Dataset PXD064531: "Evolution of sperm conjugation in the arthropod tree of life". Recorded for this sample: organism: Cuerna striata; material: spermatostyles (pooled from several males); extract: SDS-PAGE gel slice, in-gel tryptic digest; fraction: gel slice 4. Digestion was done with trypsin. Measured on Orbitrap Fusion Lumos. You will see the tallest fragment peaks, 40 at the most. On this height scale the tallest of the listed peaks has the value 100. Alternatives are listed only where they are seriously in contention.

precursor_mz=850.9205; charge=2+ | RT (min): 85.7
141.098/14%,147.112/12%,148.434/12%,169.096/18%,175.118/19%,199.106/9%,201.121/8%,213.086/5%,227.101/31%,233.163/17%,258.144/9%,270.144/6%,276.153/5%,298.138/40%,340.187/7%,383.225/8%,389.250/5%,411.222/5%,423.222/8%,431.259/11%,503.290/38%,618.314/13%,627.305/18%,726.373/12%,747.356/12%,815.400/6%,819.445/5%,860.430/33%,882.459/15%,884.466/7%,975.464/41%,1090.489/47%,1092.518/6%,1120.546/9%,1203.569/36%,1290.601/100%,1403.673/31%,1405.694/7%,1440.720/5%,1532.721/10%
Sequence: APEISLDDIEDQSIR
Posterior probability: 99%
Elemental formula: C71H117N19O29; Calculated mass: 1699.8265 Da; Intensity explained: 75%; Observed mass: 1699.826 Da; Residues the ladder does not order: Q12-I14
Identified fragments: 175.118 = y1; 503.290 = y4; 618.314 = y5; 747.356 = y6; 860.430 = y7; 975.464 = y8; 1090.489 = y9; 1203.569 = y10; 1290.601 = y11; 1403.673 = y12; 1532.721 = y13; 815.400 = y14^2; 169.096 = b2; 298.138 = b3; 411.222 = b4; 726.373 = b7; 270.144 = a3; 383.225 = a4; 199.106 = int(PE-CO); 201.121 = int(IS); 227.101 = int(PE)